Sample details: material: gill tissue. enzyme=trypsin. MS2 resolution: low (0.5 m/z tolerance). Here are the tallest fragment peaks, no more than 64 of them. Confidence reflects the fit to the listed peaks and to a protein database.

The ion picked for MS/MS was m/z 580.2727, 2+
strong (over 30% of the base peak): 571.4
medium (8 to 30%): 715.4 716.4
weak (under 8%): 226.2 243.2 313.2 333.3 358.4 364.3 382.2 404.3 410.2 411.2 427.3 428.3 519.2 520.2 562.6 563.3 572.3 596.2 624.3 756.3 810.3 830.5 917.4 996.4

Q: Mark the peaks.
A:
y(2) 333.3
y(3) 404.3
y(4) 519.2
y(6) 715.4
y(7) 830.5
y(8) 917.4
b(7) 756.3
b(2)-NH3 226.2
b(3)-NH3 313.2
b(4)-H2O 427.3
b(4)-NH3 428.3
b(6)-NH3 624.3
b(8)-NH3 810.3
prec-H2O++ 571.4
y(4) M+1 520.2
y(6) M+1 716.4

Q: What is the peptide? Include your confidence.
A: {"QNSDPVDAWK": 0.99}